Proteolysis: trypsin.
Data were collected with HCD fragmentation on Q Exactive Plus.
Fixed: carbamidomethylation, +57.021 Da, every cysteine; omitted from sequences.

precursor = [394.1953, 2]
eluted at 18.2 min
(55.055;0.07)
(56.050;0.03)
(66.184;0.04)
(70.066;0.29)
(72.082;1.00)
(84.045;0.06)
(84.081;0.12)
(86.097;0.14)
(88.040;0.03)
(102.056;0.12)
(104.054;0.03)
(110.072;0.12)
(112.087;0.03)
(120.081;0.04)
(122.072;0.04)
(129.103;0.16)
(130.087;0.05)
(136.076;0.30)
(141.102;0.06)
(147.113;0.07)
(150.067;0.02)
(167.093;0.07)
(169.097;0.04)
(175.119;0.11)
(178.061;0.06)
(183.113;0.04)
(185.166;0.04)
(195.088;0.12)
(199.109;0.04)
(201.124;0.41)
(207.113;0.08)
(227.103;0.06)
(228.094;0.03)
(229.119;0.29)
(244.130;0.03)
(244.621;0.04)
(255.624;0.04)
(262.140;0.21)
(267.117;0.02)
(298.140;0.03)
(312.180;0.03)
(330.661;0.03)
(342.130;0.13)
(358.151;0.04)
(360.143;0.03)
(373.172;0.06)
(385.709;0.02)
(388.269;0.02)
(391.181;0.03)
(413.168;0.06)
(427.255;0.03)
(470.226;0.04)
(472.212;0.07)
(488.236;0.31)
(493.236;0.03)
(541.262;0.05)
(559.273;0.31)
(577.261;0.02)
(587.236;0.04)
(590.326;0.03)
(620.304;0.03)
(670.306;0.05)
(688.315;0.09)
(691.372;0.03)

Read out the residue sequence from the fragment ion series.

A neutral mass of 786.376 Da follows from the precursor at m/z 394.1953 with charge 2+.

y ladder, read from the C-terminal end, beginning with water plus a proton (19.018):
y1 147.113: +128.095 = K
y2 262.140: +115.027 = D
y3 391.181: +129.041 = E
y4 488.236: +97.055 = P
y5 559.273: +71.037 = A
y6 688.315: +129.042 = E
Last y -> MH+ (whole peptide): 99.07 = V

The matched sequence, VEAPEDK, has a theoretical mass of 786.376 Da.

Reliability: 99%
Peak identities: 70.07 is imm P | 72.08 is imm V | 84.05 is imm E-H2O | 84.08 is imm K-NH3 | 88.04 is imm D | 102.06 is imm E | 129.10 is y1-H2O | 130.09 is y1-NH3 | 141.10 is int. AP-CO | 147.11 is y1 | 169.10 is int. AP | 199.11 is int. PE-CO | 201.12 is a2 | 227.10 is int. PE | 229.12 is b2 | 244.13 is y2-H2O | 244.62 is y4²⁺ | 262.14 is y2 | 298.14 is int. EAP | 342.13 is int. PED | 373.17 is y3-H2O | 391.18 is y3 | 413.17 is int. APED | 470.23 is y4-H2O | 488.24 is y4 | 541.26 is y5-H2O | 559.27 is y5 | 670.31 is y6-H2O | 688.32 is y6